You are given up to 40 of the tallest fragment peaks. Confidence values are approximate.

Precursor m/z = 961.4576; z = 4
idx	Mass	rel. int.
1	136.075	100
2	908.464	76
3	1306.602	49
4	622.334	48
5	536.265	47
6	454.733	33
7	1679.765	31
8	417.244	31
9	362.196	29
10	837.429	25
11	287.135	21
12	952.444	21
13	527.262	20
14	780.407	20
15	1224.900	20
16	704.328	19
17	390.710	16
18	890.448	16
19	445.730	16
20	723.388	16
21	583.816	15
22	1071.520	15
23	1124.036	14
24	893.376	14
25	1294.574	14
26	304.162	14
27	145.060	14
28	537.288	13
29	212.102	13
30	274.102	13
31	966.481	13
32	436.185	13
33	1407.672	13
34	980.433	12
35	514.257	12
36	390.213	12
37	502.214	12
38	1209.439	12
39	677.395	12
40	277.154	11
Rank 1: (+304.21)-STETGQYLAMDTDGLLYGSQTPNEEC(+57.02)LFLER
Probability: 0.90
Other possibilities: none in contention
Calculated mass: 3841.7987 Da
Mass error: +0.7 ppm
Share of listed intensity explained: 64%
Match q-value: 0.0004
Observed mass: 3841.801 Da
Order not fixed by the main ion series: S1-E3, L8-A9, M10-Y17, G18-Q20, P22-E24, L27-F28, E30-R31
Ion assignments: 304.162 y2; 417.244 y3; 677.395 y5; 837.429 y6; 966.481 y7; 1306.602 y10; 1407.672 y11; 704.328 y11++; 1679.765 y14; 1294.574 y22++; 622.334 b3; 723.388 b4; 780.407 b5; 908.464 b6; 1071.520 b7; 287.135 y2-NH3; 890.448 b6-H2O; 145.060 int GS; 212.102 int PN; 274.102 int TDG; 277.154 int YL; 136.075 imm Y

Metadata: Sample origin: Homo sapiens. Sample details: run type: fraction series; material: spinal cord tissue; extract: high-pH reversed-phase peptide fraction; fraction: 58. Proteolysis: trypsin. Acquisition details: instrument Orbitrap Astral, fragmentation HCD.